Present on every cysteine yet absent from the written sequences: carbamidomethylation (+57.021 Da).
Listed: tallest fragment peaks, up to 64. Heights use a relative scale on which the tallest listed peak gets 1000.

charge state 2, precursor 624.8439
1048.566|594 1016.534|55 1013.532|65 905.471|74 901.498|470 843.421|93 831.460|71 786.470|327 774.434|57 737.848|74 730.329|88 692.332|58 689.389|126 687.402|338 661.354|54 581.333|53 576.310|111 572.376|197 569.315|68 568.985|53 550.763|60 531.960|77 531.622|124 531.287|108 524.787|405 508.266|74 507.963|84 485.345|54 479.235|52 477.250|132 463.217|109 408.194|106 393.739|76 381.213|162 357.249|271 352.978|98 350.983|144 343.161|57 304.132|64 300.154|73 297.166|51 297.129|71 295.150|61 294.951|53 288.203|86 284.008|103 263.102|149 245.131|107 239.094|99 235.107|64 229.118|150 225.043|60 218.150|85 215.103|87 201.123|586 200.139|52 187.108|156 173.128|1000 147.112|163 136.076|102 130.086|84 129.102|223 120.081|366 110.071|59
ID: SLFDVDSKPLK [0.99]
Monoisotopic mass: 1247.6762 Da
Mass error: -2.3 ppm
Bond coverage: 9 of 10
Species: Homo sapiens
Fragment matches: 120.081 -> imm F | 129.102 -> y1-H2O+ | 130.086 -> y1-NH3+ | 147.112 -> y1+ | 173.128 -> a2+ | 187.108 -> internal DV-CO | 201.123 -> b2+ | 215.103 -> internal DV | 235.107 -> internal FD-CO | 263.102 -> internal FD | 357.249 -> y3+ | 393.739 -> y7++ | 463.217 -> b4+ | 485.345 -> y4+ | 524.787 -> y9++ | 572.376 -> y5+ | 581.333 -> y10++ | 687.402 -> y6+ | 786.470 -> y7+ | 901.498 -> y8+ | 1048.566 -> y9+

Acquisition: Sample origin: Homo sapiens. Method used for fragmentation: HCD.